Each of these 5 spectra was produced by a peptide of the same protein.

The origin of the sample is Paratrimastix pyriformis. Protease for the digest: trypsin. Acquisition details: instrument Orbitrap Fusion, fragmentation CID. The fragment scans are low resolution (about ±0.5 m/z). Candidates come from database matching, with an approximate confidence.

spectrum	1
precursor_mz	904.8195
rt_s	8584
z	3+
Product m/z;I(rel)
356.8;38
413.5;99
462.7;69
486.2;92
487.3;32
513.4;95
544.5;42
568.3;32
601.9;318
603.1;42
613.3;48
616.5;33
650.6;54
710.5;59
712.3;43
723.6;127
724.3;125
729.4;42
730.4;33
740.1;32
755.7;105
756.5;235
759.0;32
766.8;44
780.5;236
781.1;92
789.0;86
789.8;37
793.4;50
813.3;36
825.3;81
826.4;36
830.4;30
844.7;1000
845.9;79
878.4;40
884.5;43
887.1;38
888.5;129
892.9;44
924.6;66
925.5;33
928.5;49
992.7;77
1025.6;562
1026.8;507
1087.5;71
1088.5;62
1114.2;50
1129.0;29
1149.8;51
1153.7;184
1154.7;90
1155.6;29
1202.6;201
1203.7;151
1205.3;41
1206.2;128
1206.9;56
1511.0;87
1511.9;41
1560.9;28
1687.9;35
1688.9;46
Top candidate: [+229.1629]-DMHVIVYDPFLQPAQIEAIGAR
Estimated probability: 99%
Peak assignments:
* 413.5 = b(5)++
* 513.4 = y(10)++
* 544.5 = b(7)++
* 601.9 = b(8)++
* 613.3 = b(3)
* 616.5 = y(6)
* 724.3 = b(10)++
* 729.4 = y(7)
* 755.7 = y(14)++
* 780.5 = b(11)++
* 825.3 = b(5)
* 826.4 = b(5) M+1
* 844.7 = b(12)++
* 924.6 = b(6)
* 925.5 = b(6) M+1
* 1025.6 = y(10)
* 1087.5 = b(7)
* 1088.5 = b(7) M+1
* 1153.7 = y(11)
* 1154.7 = y(11) M+1
* 1202.6 = b(8)
* 1203.7 = b(8) M+1
* 1511.0 = y(14)
* 1511.9 = y(14) M+1
* 1687.9 = b(12)

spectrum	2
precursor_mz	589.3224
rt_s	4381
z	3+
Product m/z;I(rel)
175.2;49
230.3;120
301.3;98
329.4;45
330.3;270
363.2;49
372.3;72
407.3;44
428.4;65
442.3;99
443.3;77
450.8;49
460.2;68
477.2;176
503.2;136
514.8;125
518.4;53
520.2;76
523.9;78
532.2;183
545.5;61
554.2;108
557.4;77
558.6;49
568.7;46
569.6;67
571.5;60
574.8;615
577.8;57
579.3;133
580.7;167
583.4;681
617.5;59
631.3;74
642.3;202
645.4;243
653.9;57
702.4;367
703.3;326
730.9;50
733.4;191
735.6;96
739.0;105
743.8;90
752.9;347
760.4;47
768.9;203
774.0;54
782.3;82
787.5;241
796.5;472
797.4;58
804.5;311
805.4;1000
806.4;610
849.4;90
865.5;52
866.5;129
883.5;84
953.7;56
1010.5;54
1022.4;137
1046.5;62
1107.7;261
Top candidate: [+229.1629]-AAMRPGSYLINTSR
Estimated probability: 99%
Peak assignments:
* 175.2 = y(1)
* 301.3 = b(1)
* 330.3 = b(4)++
* 363.2 = y(3)
* 372.3 = b(2)
* 407.3 = b(6)++
* 450.8 = b(7)++
* 460.2 = y(4)-NH3
* 477.2 = y(4)
* 503.2 = b(3)
* 532.2 = b(8)++
* 554.2 = y(10)++
* 583.4 = prec-H2O+++
* 642.3 = b(4)-NH3
* 645.4 = b(10)++
* 702.4 = b(11)++
* 733.4 = y(13)++
* 743.8 = b(12)-H2O++
* 752.9 = b(12)++
* 787.5 = b(13)-H2O++
* 796.5 = b(13)++
* 849.4 = y(7)-NH3
* 866.5 = y(7)
* 883.5 = b(7)-NH3
* 1010.5 = y(9)
* 1046.5 = b(8)-NH3
* 1107.7 = y(10)

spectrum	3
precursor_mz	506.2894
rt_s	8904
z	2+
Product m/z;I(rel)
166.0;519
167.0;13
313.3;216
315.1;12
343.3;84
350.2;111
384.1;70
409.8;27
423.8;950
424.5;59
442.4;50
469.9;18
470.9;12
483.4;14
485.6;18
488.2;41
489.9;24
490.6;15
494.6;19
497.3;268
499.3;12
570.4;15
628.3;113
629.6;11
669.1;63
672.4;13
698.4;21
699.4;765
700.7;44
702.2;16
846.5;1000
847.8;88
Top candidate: [+229.1629]-IVGEAFF
Estimated probability: 99%
Peak assignments:
* 166.0 = y(1)
* 313.3 = y(2)
* 343.3 = b(1)
* 384.1 = y(3)
* 442.4 = b(2)
* 497.3 = prec-H2O++
* 628.3 = b(4)
* 669.1 = y(6)
* 699.4 = b(5)
* 846.5 = b(6)

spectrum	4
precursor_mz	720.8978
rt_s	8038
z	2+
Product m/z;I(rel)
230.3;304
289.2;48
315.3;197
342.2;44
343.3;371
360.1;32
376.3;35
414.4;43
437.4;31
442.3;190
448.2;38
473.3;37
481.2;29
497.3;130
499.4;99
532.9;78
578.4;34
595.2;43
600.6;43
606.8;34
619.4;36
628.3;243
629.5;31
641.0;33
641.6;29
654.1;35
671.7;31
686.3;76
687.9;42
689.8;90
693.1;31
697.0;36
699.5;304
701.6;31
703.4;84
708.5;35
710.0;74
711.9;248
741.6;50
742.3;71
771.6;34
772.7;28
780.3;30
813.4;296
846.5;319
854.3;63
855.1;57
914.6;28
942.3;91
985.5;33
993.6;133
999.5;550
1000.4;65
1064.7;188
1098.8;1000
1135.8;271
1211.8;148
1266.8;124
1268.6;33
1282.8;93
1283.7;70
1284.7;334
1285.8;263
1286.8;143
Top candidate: [+229.1629]-IVGEAFFAAMR
Estimated probability: 99%
Peak assignments:
* 289.2 = y(2)-NH3
* 315.3 = a(1)
* 343.3 = b(1)
* 414.4 = a(2)
* 442.3 = b(2)
* 448.2 = y(4)
* 499.4 = b(3)
* 578.4 = y(5)-NH3
* 628.3 = b(4)
* 629.5 = b(4) M+1
* 699.5 = b(5)
* 711.9 = prec-H2O++
* 813.4 = y(7)
* 846.5 = b(6)
* 942.3 = y(8)
* 993.6 = b(7)
* 999.5 = y(9)
* 1000.4 = y(9) M+1
* 1064.7 = b(8)
* 1098.8 = y(10)
* 1135.8 = b(9)
* 1266.8 = b(10)

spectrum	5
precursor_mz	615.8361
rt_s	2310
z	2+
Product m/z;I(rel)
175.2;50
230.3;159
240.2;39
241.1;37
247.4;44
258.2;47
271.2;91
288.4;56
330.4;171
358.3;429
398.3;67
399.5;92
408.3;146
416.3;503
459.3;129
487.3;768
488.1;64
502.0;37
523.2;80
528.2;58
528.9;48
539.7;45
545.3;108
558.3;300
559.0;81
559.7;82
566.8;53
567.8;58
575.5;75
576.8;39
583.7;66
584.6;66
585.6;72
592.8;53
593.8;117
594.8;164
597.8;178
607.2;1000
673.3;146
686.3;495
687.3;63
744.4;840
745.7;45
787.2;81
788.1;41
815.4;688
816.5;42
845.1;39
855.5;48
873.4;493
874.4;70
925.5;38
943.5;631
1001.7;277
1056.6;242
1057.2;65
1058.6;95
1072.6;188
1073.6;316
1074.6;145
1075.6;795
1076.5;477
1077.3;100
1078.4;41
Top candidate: [+229.1629]-QEAQEQIR
Estimated probability: 99%
Peak assignments:
* 175.2 = y(1)
* 271.2 = y(2)-NH3
* 330.4 = a(1)
* 358.3 = b(1)
* 398.3 = y(3)-H2O
* 416.3 = y(3)
* 459.3 = a(2)
* 487.3 = b(2)
* 545.3 = y(4)
* 558.3 = b(3)
* 607.2 = prec-H2O++
* 673.3 = y(5)
* 686.3 = b(4)
* 687.3 = b(4) M+1
* 744.4 = y(6)
* 815.4 = b(5)
* 816.5 = b(5) M+1
* 855.5 = y(7)-H2O
* 873.4 = y(7)
* 874.4 = y(7) M+1
* 925.5 = b(6)-H2O
* 943.5 = b(6)
* 1056.6 = b(7)

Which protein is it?
Phosphoglycerate dehydrogenase (PAPYR_6384, A0ABQ8UHT1).

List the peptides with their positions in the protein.
QEAQEQIR (35-42), DMHVIVYDPFLQPAQIEAIGAR (189-210), IVGEAFF (238-244), IVGEAFFAAMR (238-248), AAMRPGSYLINTSR (245-258).

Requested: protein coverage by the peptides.
Residue count: 51 covered of 343 total (15%).